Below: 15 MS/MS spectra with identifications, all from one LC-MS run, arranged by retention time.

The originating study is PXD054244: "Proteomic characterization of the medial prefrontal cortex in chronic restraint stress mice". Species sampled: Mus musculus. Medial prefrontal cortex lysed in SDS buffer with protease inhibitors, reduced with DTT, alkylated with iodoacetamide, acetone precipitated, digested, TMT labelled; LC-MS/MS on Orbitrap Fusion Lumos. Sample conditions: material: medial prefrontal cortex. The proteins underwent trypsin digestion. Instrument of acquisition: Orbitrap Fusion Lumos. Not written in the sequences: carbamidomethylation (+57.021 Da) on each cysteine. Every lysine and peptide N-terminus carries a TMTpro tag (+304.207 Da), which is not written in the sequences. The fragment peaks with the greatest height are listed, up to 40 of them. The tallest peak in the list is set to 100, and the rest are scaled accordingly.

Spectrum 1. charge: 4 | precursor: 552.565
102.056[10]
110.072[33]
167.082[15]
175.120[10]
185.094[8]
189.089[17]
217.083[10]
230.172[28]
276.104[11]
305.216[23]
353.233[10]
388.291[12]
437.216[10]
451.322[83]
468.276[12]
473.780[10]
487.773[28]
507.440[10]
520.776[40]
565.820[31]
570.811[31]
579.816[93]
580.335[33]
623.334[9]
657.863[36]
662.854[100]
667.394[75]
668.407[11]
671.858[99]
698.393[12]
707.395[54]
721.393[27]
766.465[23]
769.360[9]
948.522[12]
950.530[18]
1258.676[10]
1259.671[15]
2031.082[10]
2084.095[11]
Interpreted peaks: 102.056 [imm E] | 167.082 [int PS-H2O] | 185.094 [int PS] | 189.089 [int SE-CO] | 217.083 [int SE] | 305.216 [whole tag] | 451.322 [y1] | 468.276 [y6-NH3^2] | 487.773 [b8^2] | 570.811 [b10-H2O^2] | 579.816 [b10^2] | 662.854 [b12-H2O^2] | 667.394 [y3] | 671.858 [b12^2] | 721.393 [b13^2] | 766.465 [y4]
Proposed sequence: AGGGRPSSPSPSVVSEK
Posterior probability: 0.90
Alternative assignments: -
Modified residues: only the fixed ones; Share of listed intensity explained: 59%; Source protein: Calcium-dependent secretion activator 1 (Cadps, Q80TJ1)

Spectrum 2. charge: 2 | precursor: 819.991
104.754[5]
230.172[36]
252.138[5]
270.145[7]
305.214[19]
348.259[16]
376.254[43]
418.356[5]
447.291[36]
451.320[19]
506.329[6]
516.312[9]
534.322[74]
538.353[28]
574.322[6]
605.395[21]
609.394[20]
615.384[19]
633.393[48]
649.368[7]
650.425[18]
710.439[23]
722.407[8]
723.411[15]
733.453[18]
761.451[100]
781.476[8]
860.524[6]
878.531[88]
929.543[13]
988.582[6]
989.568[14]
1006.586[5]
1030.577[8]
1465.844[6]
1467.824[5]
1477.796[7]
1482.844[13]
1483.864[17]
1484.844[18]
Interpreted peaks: 270.145 [int PAT] | 305.214 [whole tag] | 348.259 [a1] | 376.254 [b1] | 447.291 [b2] | 451.320 [y1] | 506.329 [a3] | 516.312 [b3-H2O] | 534.322 [b3] | 538.353 [y2] | 605.395 [a4] | 609.394 [y3] | 615.384 [b4-H2O] | 633.393 [b4] | 710.439 [y4] | 733.453 [a5] | 761.451 [b5] | 781.476 [y5] | 860.524 [y6-H2O] | 878.531 [y6] | 929.543 [b7] | 988.582 [y7-H2O] | 989.568 [y7-NH3] | 1006.586 [y7] | 1030.577 [b8]
Proposed sequence: AASVQPATASK
Posterior probability: 0.99
Alternative assignments: -
Modified residues: only the fixed ones; Share of listed intensity explained: 79%; Source protein: Protein piccolo (Pclo, Q9QYX7)

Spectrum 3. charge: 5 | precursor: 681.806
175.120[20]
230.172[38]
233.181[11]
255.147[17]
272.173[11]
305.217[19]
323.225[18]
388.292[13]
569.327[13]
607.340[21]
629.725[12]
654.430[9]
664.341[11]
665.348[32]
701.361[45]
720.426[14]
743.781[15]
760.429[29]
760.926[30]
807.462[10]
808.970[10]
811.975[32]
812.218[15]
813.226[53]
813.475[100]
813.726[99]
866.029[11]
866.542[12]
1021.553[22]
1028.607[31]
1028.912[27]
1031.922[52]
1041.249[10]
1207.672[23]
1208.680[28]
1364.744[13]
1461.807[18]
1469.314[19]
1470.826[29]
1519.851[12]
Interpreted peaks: 175.120 [y1] | 255.147 [y2-NH3] | 272.173 [y2] | 305.217 [whole tag] | 607.340 [b4] | 701.361 [y7] | 720.426 [b5] | 760.429 [y12^2] | 760.926 [y12^2 iso1] | 807.462 [b6] | 1021.553 [b8] | 1519.851 [y12]
Proposed sequence: SSGALSVDKKPTSTKPSSSAPR
Posterior probability: 0.90
Alternative assignments: -
Modified residues: only the fixed ones; Share of listed intensity explained: 25%; Source protein: Microtubule-associated protein 4 (Map4, P27546)

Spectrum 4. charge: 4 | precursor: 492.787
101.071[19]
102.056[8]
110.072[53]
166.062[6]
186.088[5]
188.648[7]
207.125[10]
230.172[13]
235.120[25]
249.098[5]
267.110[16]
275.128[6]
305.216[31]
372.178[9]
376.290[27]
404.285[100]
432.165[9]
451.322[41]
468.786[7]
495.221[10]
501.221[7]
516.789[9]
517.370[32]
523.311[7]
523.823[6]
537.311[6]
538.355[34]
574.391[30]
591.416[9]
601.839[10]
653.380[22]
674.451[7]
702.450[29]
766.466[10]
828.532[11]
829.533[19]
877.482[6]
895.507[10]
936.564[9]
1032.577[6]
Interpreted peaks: 101.071 [imm Q] | 102.056 [imm E] | 110.072 [imm H] | 186.088 [int GQ] | 207.125 [int PH-CO] | 235.120 [int PH] | 249.098 [int HE-H2O] | 267.110 [int HE] | 275.128 [int HH] | 305.216 [whole tag] | 372.178 [int PHH] | 376.290 [a1] | 404.285 [b1] | 451.322 [y1] | 468.786 [b6^2] | 495.221 [int HELD] | 501.221 [int PHHE] | 516.789 [y6^2] | 517.370 [b2] | 537.311 [b7^2] | 538.355 [y2] | 574.391 [b3] | 601.839 [b8^2] | 653.380 [y3] | 674.451 [a4] | 702.450 [b4] | 766.466 [y4] | 895.507 [y5] | 936.564 [b6] | 1032.577 [y6]
Proposed sequence: VLGQPHHELDSK
Posterior probability: 0.99
Alternative assignments: -
Modified residues: only the fixed ones; Share of listed intensity explained: 86%

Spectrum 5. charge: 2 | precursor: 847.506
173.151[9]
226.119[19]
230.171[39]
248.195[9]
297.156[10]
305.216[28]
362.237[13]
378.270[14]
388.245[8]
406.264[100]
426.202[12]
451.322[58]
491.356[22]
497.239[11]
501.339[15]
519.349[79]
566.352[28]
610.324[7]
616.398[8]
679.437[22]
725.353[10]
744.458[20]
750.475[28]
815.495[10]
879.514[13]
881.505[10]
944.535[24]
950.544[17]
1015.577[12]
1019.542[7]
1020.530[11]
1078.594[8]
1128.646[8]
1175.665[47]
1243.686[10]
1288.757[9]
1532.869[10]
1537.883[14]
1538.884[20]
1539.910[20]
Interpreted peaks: 226.119 [int PQ] | 297.156 [int PQA] | 305.216 [whole tag] | 378.270 [a1] | 406.264 [b1] | 426.202 [int PQAE] | 451.322 [y1] | 491.356 [a2] | 497.239 [int PQAEA] | 501.339 [b2-H2O] | 519.349 [b2] | 566.352 [y2] | 610.324 [int PQAEAL] | 616.398 [b3] | 679.437 [y3] | 744.458 [b4] | 750.475 [y4] | 815.495 [b5] | 879.514 [y5] | 944.535 [b6] | 950.544 [y6] | 1015.577 [b7] | 1078.594 [y7] | 1128.646 [b8] | 1175.665 [y8] | 1243.686 [b9] | 1288.757 [y9]
Proposed sequence: TLPQAEALDK
Posterior probability: 0.99
Alternative assignments: -
Modified residues: only the fixed ones; Share of listed intensity explained: 78%; Source protein: GTP:AMP phosphotransferase AK3, mitochondrial (Ak3, Q9WTP7)

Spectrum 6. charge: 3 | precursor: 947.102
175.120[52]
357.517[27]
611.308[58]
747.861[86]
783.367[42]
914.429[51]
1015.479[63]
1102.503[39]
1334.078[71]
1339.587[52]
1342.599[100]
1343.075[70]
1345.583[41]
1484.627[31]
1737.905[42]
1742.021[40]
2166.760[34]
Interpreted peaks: 175.120 [y1] | 611.308 [b8^2] | 747.861 [b11^2] | 783.367 [y6] | 914.429 [y7] | 1015.479 [y8] | 1102.503 [y9] | 1345.583 [y11]
Proposed sequence: AREETSNESADENSTMSSFWTR
Posterior probability: 0.90
Alternative assignments: -
Modified residues: only the fixed ones; Share of listed intensity explained: 48%; Source protein: G-protein coupled receptor-associated sorting protein 2 (Gprasp2, Q8BUY8)

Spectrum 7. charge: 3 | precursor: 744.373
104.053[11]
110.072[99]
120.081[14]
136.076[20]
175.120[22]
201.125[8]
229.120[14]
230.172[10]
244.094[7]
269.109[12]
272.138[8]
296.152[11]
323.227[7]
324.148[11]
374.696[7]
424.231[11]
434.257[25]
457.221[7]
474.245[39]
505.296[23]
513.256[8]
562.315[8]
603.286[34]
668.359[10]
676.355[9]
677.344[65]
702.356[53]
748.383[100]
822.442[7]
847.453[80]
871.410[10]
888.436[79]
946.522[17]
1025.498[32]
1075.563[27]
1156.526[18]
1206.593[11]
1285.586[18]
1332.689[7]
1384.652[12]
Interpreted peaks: 104.053 [imm M] | 110.072 [imm H] | 175.120 [y1] | 201.125 [int VE-CO] | 229.120 [int VE] | 244.094 [int AGD] | 269.109 [int MH] | 272.138 [y2-NH3] | 296.152 [int HW-CO] | 324.148 [int HW] | 434.257 [b1] | 457.221 [y4-NH3] | 474.245 [y4] | 505.296 [b2] | 513.256 [y8^2] | 562.315 [b3] | 603.286 [y5] | 677.344 [b4] | 702.356 [y6] | 748.383 [b5] | 847.453 [b6] | 871.410 [y7-NH3] | 888.436 [y7] | 946.522 [b7] | 1025.498 [y8] | 1075.563 [b8] | 1156.526 [y9] | 1206.593 [b9] | 1285.586 [y10] | 1384.652 [y11]
Proposed sequence: EAGDAVVEMHWVEGQNR
Posterior probability: 0.99
Alternative assignments: -
Modified residues: only the fixed ones; Share of listed intensity explained: 89%; Source protein: RNA N(6)-adenosine-methyltransferase METTL16 (Mettl16, Q9CQG2)

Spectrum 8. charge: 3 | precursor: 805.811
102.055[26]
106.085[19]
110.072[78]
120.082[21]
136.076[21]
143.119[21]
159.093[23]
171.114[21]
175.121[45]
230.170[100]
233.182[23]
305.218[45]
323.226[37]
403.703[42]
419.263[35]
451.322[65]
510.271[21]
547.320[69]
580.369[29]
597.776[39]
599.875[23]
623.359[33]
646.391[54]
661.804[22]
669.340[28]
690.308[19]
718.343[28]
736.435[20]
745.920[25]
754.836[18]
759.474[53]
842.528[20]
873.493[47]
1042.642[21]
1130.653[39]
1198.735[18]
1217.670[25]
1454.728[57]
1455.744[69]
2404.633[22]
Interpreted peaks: 102.055 [imm E] | 159.093 [imm W] | 305.218 [whole tag] | 419.263 [b1] | 451.322 [y1] | 547.320 [b2] | 580.369 [y2] | 599.875 [y4^2] | 646.391 [b3] | 759.474 [b4] | 842.528 [b5-H2O] | 1198.735 [y4] | 1217.670 [b8]
Proposed sequence: NQVLTLEDWKEK
Posterior probability: 0.99
Alternative assignments: -
Modified residues: only the fixed ones; Share of listed intensity explained: 34%; Source protein: Thiopurine S-methyltransferase (Tpmt, O55060)

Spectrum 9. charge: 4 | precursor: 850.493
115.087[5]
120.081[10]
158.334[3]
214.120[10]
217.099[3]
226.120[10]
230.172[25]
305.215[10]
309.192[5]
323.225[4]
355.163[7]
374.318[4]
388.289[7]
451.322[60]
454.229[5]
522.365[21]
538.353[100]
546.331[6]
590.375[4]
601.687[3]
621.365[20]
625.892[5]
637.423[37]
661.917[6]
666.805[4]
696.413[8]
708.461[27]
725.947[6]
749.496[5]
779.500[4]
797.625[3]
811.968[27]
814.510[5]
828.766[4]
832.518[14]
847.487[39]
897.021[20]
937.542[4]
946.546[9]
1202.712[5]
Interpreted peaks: 120.081 [imm F] | 305.215 [whole tag] | 323.225 [b3^2] | 355.163 [int PQE] | 451.322 [y1] | 454.229 [int PQEV] | 522.365 [y2] | 590.375 [b8^2] | 625.892 [b9^2] | 725.947 [b11^2] | 749.496 [y4] | 811.968 [b13^2] | 847.487 [b14^2] | 897.021 [b15^2] | 937.542 [b16-H2O^2] | 946.546 [b16^2] | 1202.712 [y8]
Proposed sequence: ALRPVPQLAAEGDAVVFSAPQEVQVAK
Posterior probability: 0.90
Alternative assignments: -
Modified residues: only the fixed ones; Share of listed intensity explained: 43%; Source protein: Tubby-related protein 4 (Tulp4, Q9JIL5)

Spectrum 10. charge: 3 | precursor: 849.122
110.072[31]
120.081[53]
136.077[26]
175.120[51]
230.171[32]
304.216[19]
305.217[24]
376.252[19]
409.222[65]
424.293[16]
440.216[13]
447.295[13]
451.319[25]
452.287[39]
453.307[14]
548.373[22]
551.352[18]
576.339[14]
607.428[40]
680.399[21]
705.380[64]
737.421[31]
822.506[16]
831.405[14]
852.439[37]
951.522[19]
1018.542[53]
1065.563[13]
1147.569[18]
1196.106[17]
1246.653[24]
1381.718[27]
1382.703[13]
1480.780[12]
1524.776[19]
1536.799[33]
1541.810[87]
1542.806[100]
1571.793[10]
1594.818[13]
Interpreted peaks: 120.081 [imm F] | 136.077 [imm Y] | 175.120 [y1] | 304.216 [y2^2] | 305.217 [whole tag] | 376.252 [b1] | 447.295 [b2] | 576.339 [b3] | 607.428 [y2] | 705.380 [b4] | 852.439 [b5] | 951.522 [b6] | 1065.563 [b7] | 1381.718 [y8] | 1480.780 [y9] | 1594.818 [y10]
Proposed sequence: AAEEFVNVYYTTMDKR
Posterior probability: 0.90
Alternative assignments: -
Modified residues: only the fixed ones; Share of listed intensity explained: 38%; Source protein: NTF2-related export protein 1 (Nxt1, Q9QZV9)

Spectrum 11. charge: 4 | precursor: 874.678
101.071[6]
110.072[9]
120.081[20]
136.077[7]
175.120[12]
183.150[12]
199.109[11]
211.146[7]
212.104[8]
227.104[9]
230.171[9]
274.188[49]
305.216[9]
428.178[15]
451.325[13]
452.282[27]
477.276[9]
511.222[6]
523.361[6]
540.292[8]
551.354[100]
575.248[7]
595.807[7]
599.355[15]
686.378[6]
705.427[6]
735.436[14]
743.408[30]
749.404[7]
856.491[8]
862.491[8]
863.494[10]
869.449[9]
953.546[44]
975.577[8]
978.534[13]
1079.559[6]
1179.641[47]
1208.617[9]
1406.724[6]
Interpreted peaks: 101.071 [imm Q] | 120.081 [imm F] | 175.120 [y1] | 183.150 [int PL-CO] | 199.109 [int EP-CO] | 211.146 [int PL] | 212.104 [int GPG] | 227.104 [int EP] | 274.188 [y2] | 305.216 [whole tag] | 428.178 [int PSQD] | 452.282 [b1] | 477.276 [y9^2] | 523.361 [a2] | 551.354 [b2] | 575.248 [int PGGSFE] | 599.355 [y5] | 686.378 [y6] | 735.436 [b4] | 743.408 [y7] | 856.491 [y8] | 863.494 [b5] | 953.546 [y9] | 978.534 [b6] | 1079.559 [b7] | 1179.641 [y11] | 1208.617 [b8]
Proposed sequence: FVPSQDTEAGSDM(ox)GPGGSFEPEPLGSPLDVR
Posterior probability: 0.90
Alternative assignments: -
Modified residues: oxidation on M13; Share of listed intensity explained: 83%; Source protein: Kelch repeat and BTB domain-containing protein 11 (Kbtbd11, Q8BNW9)

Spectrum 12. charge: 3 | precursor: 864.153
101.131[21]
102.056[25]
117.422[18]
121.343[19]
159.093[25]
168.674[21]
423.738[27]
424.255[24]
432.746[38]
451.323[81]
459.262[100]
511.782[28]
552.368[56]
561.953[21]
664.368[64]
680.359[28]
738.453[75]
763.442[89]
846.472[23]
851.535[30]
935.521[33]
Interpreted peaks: 102.056 [imm E] | 159.093 [imm W] | 451.323 [y1] | 552.368 [y2] | 664.368 [b3] | 738.453 [y3] | 763.442 [b4] | 846.472 [b5-H2O] | 851.535 [y4] | 935.521 [b6]
Proposed sequence: DLMVTASSETSISLIWTK
Posterior probability: 0.90
Alternative assignments: -
Modified residues: only the fixed ones; Share of listed intensity explained: 59%; Source protein: Tenascin-R (Tnr, Q8BYI9)

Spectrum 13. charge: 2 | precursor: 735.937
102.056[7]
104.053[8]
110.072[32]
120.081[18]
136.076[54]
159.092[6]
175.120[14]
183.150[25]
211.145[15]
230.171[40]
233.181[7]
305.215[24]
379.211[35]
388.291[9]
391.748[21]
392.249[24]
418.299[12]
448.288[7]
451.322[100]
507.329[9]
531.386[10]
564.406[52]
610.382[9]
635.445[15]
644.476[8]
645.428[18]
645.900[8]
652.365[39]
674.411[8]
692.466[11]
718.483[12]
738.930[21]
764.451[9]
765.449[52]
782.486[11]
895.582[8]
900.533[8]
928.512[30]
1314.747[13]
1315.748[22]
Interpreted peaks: 120.081 [imm F] | 175.120 [y1] | 305.215 [whole tag] | 379.211 [y3] | 418.299 [b1] | 531.386 [b2] | 644.476 [b3]
Proposed sequence: LLLVSFDGFR
Posterior probability: 0.90
Alternative assignments: -
Modified residues: only the fixed ones; Share of listed intensity explained: 15%

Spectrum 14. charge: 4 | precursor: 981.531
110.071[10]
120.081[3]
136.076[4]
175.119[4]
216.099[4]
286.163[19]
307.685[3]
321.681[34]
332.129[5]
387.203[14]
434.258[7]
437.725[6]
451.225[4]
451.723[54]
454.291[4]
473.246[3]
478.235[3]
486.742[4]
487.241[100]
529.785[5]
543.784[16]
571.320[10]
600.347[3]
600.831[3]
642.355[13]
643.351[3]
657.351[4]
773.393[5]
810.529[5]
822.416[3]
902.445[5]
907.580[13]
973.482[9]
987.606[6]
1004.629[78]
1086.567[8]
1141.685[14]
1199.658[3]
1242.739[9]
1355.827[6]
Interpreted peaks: 110.071 [imm H] | 136.076 [imm Y] | 175.119 [y1] | 216.099 [int NT] | 286.163 [b2^2] | 321.681 [b3^2] | 332.129 [int AME] | 387.203 [b4^2] | 434.258 [b1] | 451.723 [b5^2] | 454.291 [y9^2] | 478.235 [b6-H2O^2] | 487.241 [b6^2] | 543.784 [b7^2] | 571.320 [b2] | 642.355 [b3] | 657.351 [b9^2] | 773.393 [b4] | 810.529 [y8] | 902.445 [b5] | 907.580 [y9] | 973.482 [b6] | 987.606 [y10-NH3] | 1004.629 [y10] | 1086.567 [b7] | 1141.685 [y11] | 1199.658 [b8] | 1242.739 [y12] | 1355.827 [y13]
Proposed sequence: EHAMEALLNTSTMEQATEYLLTHPPPIIGGVVR
Posterior probability: 0.90
Alternative assignments: -
Modified residues: only the fixed ones; Share of listed intensity explained: 92%; Source protein: E3 ubiquitin-protein ligase HUWE1 (Huwe1, Q7TMY8)

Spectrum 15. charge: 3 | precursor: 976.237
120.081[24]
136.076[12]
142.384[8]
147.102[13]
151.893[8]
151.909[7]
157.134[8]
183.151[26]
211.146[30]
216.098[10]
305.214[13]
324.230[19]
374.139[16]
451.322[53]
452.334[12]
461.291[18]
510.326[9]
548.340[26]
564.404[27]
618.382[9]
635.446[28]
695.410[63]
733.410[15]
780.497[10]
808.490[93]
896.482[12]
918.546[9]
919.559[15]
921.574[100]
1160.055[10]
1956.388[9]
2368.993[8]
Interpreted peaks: 120.081 [imm F] | 136.076 [imm Y] | 183.151 [int LP-CO] | 211.146 [int LP] | 216.098 [int SQ] | 305.214 [whole tag] | 324.230 [int LLP] | 451.322 [y1] | 548.340 [b3] | 564.404 [y2] | 635.446 [y3] | 695.410 [b4] | 780.497 [a5] | 808.490 [b5] | 918.546 [y6] | 921.574 [b6]
Proposed sequence: TAAFLLPILSQIYTDGPGEALK
Posterior probability: 0.90
Alternative assignments: -
Modified residues: only the fixed ones; Share of listed intensity explained: 75%; Source protein: ATP-dependent RNA helicase DDX3Y (Ddx3y, Q62095)